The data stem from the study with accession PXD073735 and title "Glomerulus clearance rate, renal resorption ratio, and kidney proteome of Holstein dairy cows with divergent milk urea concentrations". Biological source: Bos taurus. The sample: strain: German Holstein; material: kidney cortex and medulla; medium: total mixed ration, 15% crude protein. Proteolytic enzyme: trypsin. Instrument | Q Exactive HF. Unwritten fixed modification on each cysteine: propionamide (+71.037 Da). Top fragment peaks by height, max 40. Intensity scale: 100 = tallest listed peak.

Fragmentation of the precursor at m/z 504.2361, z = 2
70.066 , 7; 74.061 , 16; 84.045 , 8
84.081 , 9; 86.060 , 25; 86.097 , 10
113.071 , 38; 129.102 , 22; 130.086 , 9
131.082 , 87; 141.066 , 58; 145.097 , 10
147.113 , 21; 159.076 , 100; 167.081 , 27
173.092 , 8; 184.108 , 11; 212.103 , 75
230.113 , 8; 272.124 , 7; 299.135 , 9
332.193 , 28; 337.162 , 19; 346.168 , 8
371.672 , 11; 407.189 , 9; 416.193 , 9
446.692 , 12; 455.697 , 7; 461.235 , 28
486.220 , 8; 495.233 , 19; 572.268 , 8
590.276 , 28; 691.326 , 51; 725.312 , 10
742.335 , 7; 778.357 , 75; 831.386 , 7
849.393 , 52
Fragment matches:
74.061	immonium T
84.045	immonium E-18
84.081	immonium K-17
129.102	y1-18
130.086	y1-17
131.082	a2
141.066	b2-18
145.097	int. TA-28
147.113	y1
159.076	b2
173.092	int. TA
212.103	b3-18
230.113	b3
299.135	b4-18
332.193	y3
337.162	y6-18(2+)
346.168	y6(2+)
416.193	y8-18(2+)
461.235	y4
495.233	precursor-18(2+)
572.268	y5-18
590.276	y5
691.326	y6
778.357	y7
831.386	y8-18
849.393	y8
Peptide matches:
#1 GTASTEEGQK (high)
Calculated mass: 1006.4567 Da | Error: +0.9 ppm | Explained intensity: 80% | Cleavages seen: 7 of 9 | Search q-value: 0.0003 | From protein: Zeta-crystallin (CRYZ, O97764) | Location: 178-187 | Species: Bos taurus | Termini: one end was not made by the enzyme | Stretches of unproven order: G1-T2, G8-Q9